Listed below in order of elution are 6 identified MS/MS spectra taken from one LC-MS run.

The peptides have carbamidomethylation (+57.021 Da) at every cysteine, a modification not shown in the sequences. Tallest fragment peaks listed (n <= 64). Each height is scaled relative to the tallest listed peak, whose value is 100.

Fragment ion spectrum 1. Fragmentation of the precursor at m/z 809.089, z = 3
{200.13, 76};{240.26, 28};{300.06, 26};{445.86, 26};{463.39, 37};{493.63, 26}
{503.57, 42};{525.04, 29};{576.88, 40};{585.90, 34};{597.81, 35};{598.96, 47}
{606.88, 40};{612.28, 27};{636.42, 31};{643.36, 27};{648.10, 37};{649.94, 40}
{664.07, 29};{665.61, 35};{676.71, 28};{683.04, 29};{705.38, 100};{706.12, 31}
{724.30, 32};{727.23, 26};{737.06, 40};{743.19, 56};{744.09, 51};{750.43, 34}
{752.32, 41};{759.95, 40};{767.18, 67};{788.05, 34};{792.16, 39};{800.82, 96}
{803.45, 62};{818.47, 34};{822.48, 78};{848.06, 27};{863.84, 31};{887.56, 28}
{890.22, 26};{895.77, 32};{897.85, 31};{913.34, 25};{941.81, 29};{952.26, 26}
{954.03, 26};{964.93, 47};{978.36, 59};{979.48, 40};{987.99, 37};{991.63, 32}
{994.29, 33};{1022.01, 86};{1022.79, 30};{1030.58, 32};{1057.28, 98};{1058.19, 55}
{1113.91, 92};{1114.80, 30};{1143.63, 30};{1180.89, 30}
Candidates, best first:
- AQLADHFTLERPEVVTEQVSR [0.90]
Formula: C105H169N31O35
Backbone bonds with an ion: 7 of 20
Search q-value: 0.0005
Ion assignments:
{200.13, 76} (b2+);{240.26, 28} (unknown);{300.06, 26} (unknown);{445.86, 26} (unknown);{463.39, 37} (unknown);{493.63, 26} (unknown)
{503.57, 42} (unknown);{525.04, 29} (unknown);{576.88, 40} (unknown);{585.90, 34} (unknown);{597.81, 35} (unknown);{598.96, 47} (unknown)
{606.88, 40} (unknown);{612.28, 27} (unknown);{636.42, 31} (b6+);{643.36, 27} (y16+++);{648.10, 37} (unknown);{649.94, 40} (unknown)
{664.07, 29} (unknown);{665.61, 35} (unknown);{676.71, 28} (unknown);{683.04, 29} (unknown);{705.38, 100} (unknown);{706.12, 31} (unknown)
{724.30, 32} (unknown);{727.23, 26} (unknown);{737.06, 40} (unknown);{743.19, 56} (unknown);{744.09, 51} (unknown);{750.43, 34} (unknown)
{752.32, 41} (unknown);{759.95, 40} (unknown);{767.18, 67} (unknown);{788.05, 34} (unknown);{792.16, 39} (unknown);{800.82, 96} (unknown)
{803.45, 62} (precursor-H2O+++);{818.47, 34} (y7+);{822.48, 78} (unknown);{848.06, 27} (unknown);{863.84, 31} (unknown);{887.56, 28} (unknown)
{890.22, 26} (unknown);{895.77, 32} (y15++);{897.85, 31} (unknown);{913.34, 25} (unknown);{941.81, 29} (unknown);{952.26, 26} (unknown)
{954.03, 26} (unknown);{964.93, 47} (unknown);{978.36, 59} (unknown);{979.48, 40} (unknown);{987.99, 37} (unknown);{991.63, 32} (unknown)
{994.29, 33} (unknown);{1022.01, 86} (y17++);{1022.79, 30} (unknown);{1030.58, 32} (unknown);{1057.28, 98} (y18++);{1058.19, 55} (unknown)
{1113.91, 92} (y19++);{1114.80, 30} (unknown);{1143.63, 30} (y10+);{1180.89, 30} (unknown)

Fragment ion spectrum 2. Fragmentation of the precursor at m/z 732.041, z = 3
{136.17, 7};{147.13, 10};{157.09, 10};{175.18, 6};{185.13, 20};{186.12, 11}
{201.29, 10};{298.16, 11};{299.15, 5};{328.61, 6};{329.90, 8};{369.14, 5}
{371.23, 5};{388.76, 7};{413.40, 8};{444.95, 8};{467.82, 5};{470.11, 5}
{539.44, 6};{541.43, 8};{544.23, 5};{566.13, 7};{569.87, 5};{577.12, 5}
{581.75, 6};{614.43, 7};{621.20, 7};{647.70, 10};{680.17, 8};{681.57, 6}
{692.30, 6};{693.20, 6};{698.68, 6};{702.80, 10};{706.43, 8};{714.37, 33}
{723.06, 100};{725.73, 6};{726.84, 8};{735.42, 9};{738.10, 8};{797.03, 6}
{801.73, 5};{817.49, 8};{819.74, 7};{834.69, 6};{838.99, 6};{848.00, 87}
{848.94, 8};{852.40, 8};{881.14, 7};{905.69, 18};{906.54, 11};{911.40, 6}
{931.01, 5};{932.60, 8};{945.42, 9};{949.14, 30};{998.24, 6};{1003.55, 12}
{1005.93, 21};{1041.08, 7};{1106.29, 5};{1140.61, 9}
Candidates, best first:
- IALSDPEGSALHAYYSTGTLK [0.99]
Formula: C98H152N24O33
Backbone bonds with an ion: 10 of 20
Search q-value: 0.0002
Ion assignments:
{136.17, 7} (immonium Y);{147.13, 10} (y1+);{157.09, 10} (a2+);{175.18, 6} (unknown);{185.13, 20} (b2+);{186.12, 11} (unknown)
{201.29, 10} (unknown);{298.16, 11} (b3+);{299.15, 5} (unknown);{328.61, 6} (unknown);{329.90, 8} (unknown);{369.14, 5} (unknown)
{371.23, 5} (unknown);{388.76, 7} (unknown);{413.40, 8} (unknown);{444.95, 8} (unknown);{467.82, 5} (unknown);{470.11, 5} (unknown)
{539.44, 6} (unknown);{541.43, 8} (unknown);{544.23, 5} (unknown);{566.13, 7} (unknown);{569.87, 5} (unknown);{577.12, 5} (unknown)
{581.75, 6} (unknown);{614.43, 7} (unknown);{621.20, 7} (unknown);{647.70, 10} (unknown);{680.17, 8} (unknown);{681.57, 6} (unknown)
{692.30, 6} (unknown);{693.20, 6} (unknown);{698.68, 6} (unknown);{702.80, 10} (unknown);{706.43, 8} (y13++);{714.37, 33} (unknown)
{723.06, 100} (unknown);{725.73, 6} (unknown);{726.84, 8} (unknown);{735.42, 9} (unknown);{738.10, 8} (unknown);{797.03, 6} (unknown)
{801.73, 5} (unknown);{817.49, 8} (unknown);{819.74, 7} (unknown);{834.69, 6} (unknown);{838.99, 6} (unknown);{848.00, 87} (y16++)
{848.94, 8} (unknown);{852.40, 8} (b9-H2O+);{881.14, 7} (unknown);{905.69, 18} (y17++);{906.54, 11} (unknown);{911.40, 6} (unknown)
{931.01, 5} (unknown);{932.60, 8} (y8+);{945.42, 9} (unknown);{949.14, 30} (y18++);{998.24, 6} (unknown);{1003.55, 12} (y9+)
{1005.93, 21} (y19++);{1041.08, 7} (y20++);{1106.29, 5} (unknown);{1140.61, 9} (y10+)

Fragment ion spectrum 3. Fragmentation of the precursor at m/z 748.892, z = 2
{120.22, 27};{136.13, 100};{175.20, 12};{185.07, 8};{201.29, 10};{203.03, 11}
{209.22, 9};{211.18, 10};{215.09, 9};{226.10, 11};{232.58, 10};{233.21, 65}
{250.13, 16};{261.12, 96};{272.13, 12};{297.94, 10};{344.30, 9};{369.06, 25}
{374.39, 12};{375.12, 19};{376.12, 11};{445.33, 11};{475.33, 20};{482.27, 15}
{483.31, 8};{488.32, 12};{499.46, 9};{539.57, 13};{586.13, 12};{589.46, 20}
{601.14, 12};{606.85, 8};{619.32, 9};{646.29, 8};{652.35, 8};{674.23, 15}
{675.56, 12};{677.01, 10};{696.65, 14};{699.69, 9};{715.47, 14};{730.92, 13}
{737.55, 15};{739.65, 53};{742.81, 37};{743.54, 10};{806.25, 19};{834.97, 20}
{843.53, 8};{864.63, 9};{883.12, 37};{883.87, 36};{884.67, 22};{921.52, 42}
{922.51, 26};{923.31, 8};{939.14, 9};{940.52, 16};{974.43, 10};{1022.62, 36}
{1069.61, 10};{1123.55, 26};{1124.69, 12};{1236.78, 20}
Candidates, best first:
- IFLTTGDPIYSNR [0.99]
Formula: C68H105N17O21
Backbone bonds with an ion: 7 of 12
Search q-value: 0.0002
Ion assignments:
{120.22, 27} (immonium F);{136.13, 100} (immonium Y);{175.20, 12} (y1+);{185.07, 8} (unknown);{201.29, 10} (unknown);{203.03, 11} (unknown)
{209.22, 9} (unknown);{211.18, 10} (unknown);{215.09, 9} (unknown);{226.10, 11} (unknown);{232.58, 10} (unknown);{233.21, 65} (a2+)
{250.13, 16} (unknown);{261.12, 96} (b2+);{272.13, 12} (y2-NH3+);{297.94, 10} (unknown);{344.30, 9} (unknown);{369.06, 25} (unknown)
{374.39, 12} (b3+);{375.12, 19} (unknown);{376.12, 11} (unknown);{445.33, 11} (unknown);{475.33, 20} (b4+);{482.27, 15} (unknown)
{483.31, 8} (unknown);{488.32, 12} (unknown);{499.46, 9} (unknown);{539.57, 13} (unknown);{586.13, 12} (unknown);{589.46, 20} (unknown)
{601.14, 12} (unknown);{606.85, 8} (unknown);{619.32, 9} (unknown);{646.29, 8} (unknown);{652.35, 8} (y5+);{674.23, 15} (unknown)
{675.56, 12} (unknown);{677.01, 10} (unknown);{696.65, 14} (unknown);{699.69, 9} (unknown);{715.47, 14} (unknown);{730.92, 13} (unknown)
{737.55, 15} (unknown);{739.65, 53} (precursor-H2O++);{742.81, 37} (unknown);{743.54, 10} (unknown);{806.25, 19} (unknown);{834.97, 20} (unknown)
{843.53, 8} (unknown);{864.63, 9} (y7+);{883.12, 37} (unknown);{883.87, 36} (unknown);{884.67, 22} (unknown);{921.52, 42} (y8+)
{922.51, 26} (y8+ iso1);{923.31, 8} (unknown);{939.14, 9} (unknown);{940.52, 16} (b9-H2O+);{974.43, 10} (unknown);{1022.62, 36} (y9+)
{1069.61, 10} (unknown);{1123.55, 26} (y10+);{1124.69, 12} (y10+ iso1);{1236.78, 20} (y11+)

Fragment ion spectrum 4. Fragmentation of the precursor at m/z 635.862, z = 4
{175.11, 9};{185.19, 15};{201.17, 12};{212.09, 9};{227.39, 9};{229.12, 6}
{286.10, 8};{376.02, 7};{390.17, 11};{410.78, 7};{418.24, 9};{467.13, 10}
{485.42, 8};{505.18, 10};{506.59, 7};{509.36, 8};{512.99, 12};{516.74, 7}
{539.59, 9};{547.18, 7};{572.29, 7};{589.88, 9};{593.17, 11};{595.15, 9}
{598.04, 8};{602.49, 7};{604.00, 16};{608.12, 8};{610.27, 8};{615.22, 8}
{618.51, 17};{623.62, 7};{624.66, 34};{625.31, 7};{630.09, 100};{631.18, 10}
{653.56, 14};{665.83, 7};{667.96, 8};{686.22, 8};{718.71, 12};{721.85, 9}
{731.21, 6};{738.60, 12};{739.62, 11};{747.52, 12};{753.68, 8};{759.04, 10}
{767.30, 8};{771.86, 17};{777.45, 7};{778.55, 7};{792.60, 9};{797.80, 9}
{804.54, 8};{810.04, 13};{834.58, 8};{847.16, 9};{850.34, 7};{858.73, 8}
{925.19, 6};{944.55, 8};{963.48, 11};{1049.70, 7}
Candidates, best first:
- LDGTAIRVPTPNVSAVDLVFTAKR [0.99]
Formula: C113H190N32O34
Backbone bonds with an ion: 7 of 23
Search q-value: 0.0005
Ion assignments:
{175.11, 9} (y1+);{185.19, 15} (unknown);{201.17, 12} (a2+);{212.09, 9} (unknown);{227.39, 9} (unknown);{229.12, 6} (b2+)
{286.10, 8} (b3+);{376.02, 7} (unknown);{390.17, 11} (unknown);{410.78, 7} (unknown);{418.24, 9} (unknown);{467.13, 10} (unknown)
{485.42, 8} (unknown);{505.18, 10} (unknown);{506.59, 7} (unknown);{509.36, 8} (unknown);{512.99, 12} (b10++);{516.74, 7} (unknown)
{539.59, 9} (unknown);{547.18, 7} (unknown);{572.29, 7} (unknown);{589.88, 9} (unknown);{593.17, 11} (unknown);{595.15, 9} (unknown)
{598.04, 8} (unknown);{602.49, 7} (unknown);{604.00, 16} (y11++);{608.12, 8} (unknown);{610.27, 8} (unknown);{615.22, 8} (unknown)
{618.51, 17} (b12++);{623.62, 7} (unknown);{624.66, 34} (unknown);{625.31, 7} (unknown);{630.09, 100} (unknown);{631.18, 10} (unknown)
{653.56, 14} (y12++);{665.83, 7} (unknown);{667.96, 8} (b13++);{686.22, 8} (unknown);{718.71, 12} (unknown);{721.85, 9} (unknown)
{731.21, 6} (unknown);{738.60, 12} (unknown);{739.62, 11} (unknown);{747.52, 12} (unknown);{753.68, 8} (unknown);{759.04, 10} (y14++)
{767.30, 8} (unknown);{771.86, 17} (unknown);{777.45, 7} (unknown);{778.55, 7} (unknown);{792.60, 9} (unknown);{797.80, 9} (unknown)
{804.54, 8} (unknown);{810.04, 13} (unknown);{834.58, 8} (y7+);{847.16, 9} (unknown);{850.34, 7} (unknown);{858.73, 8} (unknown)
{925.19, 6} (unknown);{944.55, 8} (unknown);{963.48, 11} (unknown);{1049.70, 7} (unknown)

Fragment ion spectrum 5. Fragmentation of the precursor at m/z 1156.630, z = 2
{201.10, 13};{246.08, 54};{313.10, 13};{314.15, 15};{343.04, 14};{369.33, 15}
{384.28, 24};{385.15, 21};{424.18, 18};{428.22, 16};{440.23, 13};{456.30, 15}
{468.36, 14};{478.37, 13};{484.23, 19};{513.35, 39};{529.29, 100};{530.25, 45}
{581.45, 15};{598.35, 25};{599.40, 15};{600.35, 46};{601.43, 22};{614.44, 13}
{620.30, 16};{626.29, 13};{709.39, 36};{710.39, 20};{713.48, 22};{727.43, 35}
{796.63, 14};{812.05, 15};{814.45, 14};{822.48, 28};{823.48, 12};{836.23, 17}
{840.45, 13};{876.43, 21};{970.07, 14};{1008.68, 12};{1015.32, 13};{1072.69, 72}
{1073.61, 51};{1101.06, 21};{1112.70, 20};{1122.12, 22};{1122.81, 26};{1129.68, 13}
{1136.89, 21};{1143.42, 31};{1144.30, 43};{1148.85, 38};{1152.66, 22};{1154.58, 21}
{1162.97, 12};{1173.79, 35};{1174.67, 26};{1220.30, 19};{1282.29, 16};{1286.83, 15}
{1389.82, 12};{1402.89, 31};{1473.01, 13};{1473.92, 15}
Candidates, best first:
- AIEAAGLTLADITPVYLAPADAR [0.99]
Formula: C104H170N26O33
Backbone bonds with an ion: 14 of 22
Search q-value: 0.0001
Ion assignments:
{201.10, 13} (unknown);{246.08, 54} (y2+);{313.10, 13} (unknown);{314.15, 15} (b3+);{343.04, 14} (unknown);{369.33, 15} (unknown)
{384.28, 24} (unknown);{385.15, 21} (unknown);{424.18, 18} (unknown);{428.22, 16} (a5+);{440.23, 13} (unknown);{456.30, 15} (b5+)
{468.36, 14} (unknown);{478.37, 13} (unknown);{484.23, 19} (unknown);{513.35, 39} (b6+);{529.29, 100} (y5+);{530.25, 45} (y5+ iso1)
{581.45, 15} (unknown);{598.35, 25} (a7+);{599.40, 15} (unknown);{600.35, 46} (y6+);{601.43, 22} (y6+ iso1);{614.44, 13} (unknown)
{620.30, 16} (unknown);{626.29, 13} (b7+);{709.39, 36} (b8-H2O+);{710.39, 20} (b8-H2O+ iso1);{713.48, 22} (y7+);{727.43, 35} (b8+)
{796.63, 14} (unknown);{812.05, 15} (unknown);{814.45, 14} (unknown);{822.48, 28} (b9-H2O+);{823.48, 12} (b9-H2O+ iso1);{836.23, 17} (unknown)
{840.45, 13} (b9+);{876.43, 21} (y8+);{970.07, 14} (unknown);{1008.68, 12} (unknown);{1015.32, 13} (unknown);{1072.69, 72} (y10+)
{1073.61, 51} (y10+ iso1);{1101.06, 21} (unknown);{1112.70, 20} (unknown);{1122.12, 22} (unknown);{1122.81, 26} (unknown);{1129.68, 13} (unknown)
{1136.89, 21} (unknown);{1143.42, 31} (unknown);{1144.30, 43} (unknown);{1148.85, 38} (unknown);{1152.66, 22} (unknown);{1154.58, 21} (unknown)
{1162.97, 12} (unknown);{1173.79, 35} (y11+);{1174.67, 26} (y11+ iso1);{1220.30, 19} (unknown);{1282.29, 16} (unknown);{1286.83, 15} (y12+)
{1389.82, 12} (unknown);{1402.89, 31} (unknown);{1473.01, 13} (unknown);{1473.92, 15} (unknown)

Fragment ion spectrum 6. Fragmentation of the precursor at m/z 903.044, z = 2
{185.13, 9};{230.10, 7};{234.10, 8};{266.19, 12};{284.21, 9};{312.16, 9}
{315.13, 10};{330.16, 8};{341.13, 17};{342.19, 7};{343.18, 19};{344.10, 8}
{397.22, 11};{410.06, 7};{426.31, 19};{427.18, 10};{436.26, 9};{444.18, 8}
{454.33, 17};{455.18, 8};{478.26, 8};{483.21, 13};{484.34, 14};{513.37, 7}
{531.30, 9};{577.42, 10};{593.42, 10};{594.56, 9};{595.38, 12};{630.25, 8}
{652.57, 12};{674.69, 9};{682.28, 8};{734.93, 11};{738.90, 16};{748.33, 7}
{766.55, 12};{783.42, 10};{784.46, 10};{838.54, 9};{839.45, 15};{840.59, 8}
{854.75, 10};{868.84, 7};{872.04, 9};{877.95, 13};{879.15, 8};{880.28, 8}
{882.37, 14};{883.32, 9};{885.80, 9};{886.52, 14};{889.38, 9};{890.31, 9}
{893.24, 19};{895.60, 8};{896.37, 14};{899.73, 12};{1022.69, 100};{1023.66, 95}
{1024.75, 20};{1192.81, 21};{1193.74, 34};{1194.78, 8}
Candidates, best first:
- ELSPSVGIPAPILSIALK [0.99]
Formula: C84H145N19O24
Backbone bonds with an ion: 7 of 17
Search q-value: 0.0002
Ion assignments:
{185.13, 9} (unknown);{230.10, 7} (unknown);{234.10, 8} (unknown);{266.19, 12} (unknown);{284.21, 9} (unknown);{312.16, 9} (b3-H2O+)
{315.13, 10} (unknown);{330.16, 8} (b3+);{341.13, 17} (unknown);{342.19, 7} (unknown);{343.18, 19} (unknown);{344.10, 8} (unknown)
{397.22, 11} (unknown);{410.06, 7} (unknown);{426.31, 19} (y4-H2O+);{427.18, 10} (unknown);{436.26, 9} (unknown);{444.18, 8} (y4+)
{454.33, 17} (unknown);{455.18, 8} (unknown);{478.26, 8} (unknown);{483.21, 13} (unknown);{484.34, 14} (unknown);{513.37, 7} (y5-H2O+)
{531.30, 9} (y5+);{577.42, 10} (unknown);{593.42, 10} (unknown);{594.56, 9} (unknown);{595.38, 12} (b6-H2O+);{630.25, 8} (unknown)
{652.57, 12} (unknown);{674.69, 9} (unknown);{682.28, 8} (unknown);{734.93, 11} (unknown);{738.90, 16} (unknown);{748.33, 7} (unknown)
{766.55, 12} (unknown);{783.42, 10} (b8+);{784.46, 10} (unknown);{838.54, 9} (y17++);{839.45, 15} (unknown);{840.59, 8} (unknown)
{854.75, 10} (y8+);{868.84, 7} (unknown);{872.04, 9} (unknown);{877.95, 13} (unknown);{879.15, 8} (unknown);{880.28, 8} (unknown)
{882.37, 14} (unknown);{883.32, 9} (unknown);{885.80, 9} (unknown);{886.52, 14} (unknown);{889.38, 9} (unknown);{890.31, 9} (unknown)
{893.24, 19} (unknown);{895.60, 8} (unknown);{896.37, 14} (unknown);{899.73, 12} (unknown);{1022.69, 100} (y10+);{1023.66, 95} (unknown)
{1024.75, 20} (unknown);{1192.81, 21} (y12+);{1193.74, 34} (unknown);{1194.78, 8} (unknown)

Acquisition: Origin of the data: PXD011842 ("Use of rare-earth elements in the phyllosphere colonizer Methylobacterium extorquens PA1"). Source organism: Methylorubrum extorquens PA1. Sample conditions: strain: PA1; material: bacterial cells; setting: in planta (Arabidopsis thaliana phyllosphere). Proteins were subjected to digestion with trypsin. Fragmentation was carried out by HCD, with Orbitrap Fusion as the instrument. The fragment scans are low resolution (about ±0.5 m/z).